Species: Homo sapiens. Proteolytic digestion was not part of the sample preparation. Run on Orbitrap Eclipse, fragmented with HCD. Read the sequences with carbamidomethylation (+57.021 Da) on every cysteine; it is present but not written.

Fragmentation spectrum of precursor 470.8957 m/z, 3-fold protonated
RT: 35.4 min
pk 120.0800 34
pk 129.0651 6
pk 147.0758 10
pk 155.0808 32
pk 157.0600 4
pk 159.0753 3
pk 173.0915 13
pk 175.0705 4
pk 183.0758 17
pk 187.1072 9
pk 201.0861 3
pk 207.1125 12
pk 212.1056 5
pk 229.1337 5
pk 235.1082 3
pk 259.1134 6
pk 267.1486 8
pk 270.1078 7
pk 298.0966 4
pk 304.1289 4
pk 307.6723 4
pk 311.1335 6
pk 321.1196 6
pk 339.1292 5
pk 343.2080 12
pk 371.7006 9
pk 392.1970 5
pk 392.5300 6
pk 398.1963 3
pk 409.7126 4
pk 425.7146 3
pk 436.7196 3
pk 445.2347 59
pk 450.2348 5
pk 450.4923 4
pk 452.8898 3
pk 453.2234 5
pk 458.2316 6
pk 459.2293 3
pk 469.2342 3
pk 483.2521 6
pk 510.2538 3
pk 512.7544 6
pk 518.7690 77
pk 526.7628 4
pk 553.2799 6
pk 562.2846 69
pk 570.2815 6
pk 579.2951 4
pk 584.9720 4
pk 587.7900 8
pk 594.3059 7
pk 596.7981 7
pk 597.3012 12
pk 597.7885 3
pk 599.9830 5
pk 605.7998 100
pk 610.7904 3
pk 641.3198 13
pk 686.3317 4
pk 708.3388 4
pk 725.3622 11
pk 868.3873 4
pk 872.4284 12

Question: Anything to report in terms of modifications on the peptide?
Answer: No.

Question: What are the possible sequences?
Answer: EASSFFQRDRPA
Estimated confidence: confident
Could also be: -

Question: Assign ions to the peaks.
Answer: imm. F 120.0800, int. SS-CO 147.0758, int. SS-H2O 157.0600, int. AS 159.0753, a2 173.0915, int. SS 175.0705, b2-H2O 183.0758, y2 187.1072, b2 201.0861, int. SF-CO 207.1125, int. SF 235.1082, b3-H2O 270.1078, y5^2 307.6723, y3 343.2080, y6^2 371.7006, y7-NH3^2 436.7196, y7^2 445.2347, y4 458.2316, y8-NH3^2 510.2538, y8^2 518.7690, y9-H2O^2 553.2799, y9^2 562.2846, y10-H2O^2 596.7981, y10^2 605.7998, y11^2 641.3198, y6-NH3 725.3622, y7-NH3 872.4284

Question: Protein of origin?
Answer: Proline-rich protein 4 (PRR4, Q16378), residues 114 to 125.

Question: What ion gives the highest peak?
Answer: The peak at m/z 605.7998 is y10^2: the last 10 residues (SSFFQRDRPA), charge 2+.

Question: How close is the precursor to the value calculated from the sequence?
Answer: Using the theoretical m/z of 470.8969, one obtains an error of -2.5 ppm.

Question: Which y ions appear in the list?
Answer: y2, y3, y4, y5, y6, y7, y8, y9, y10 and y11.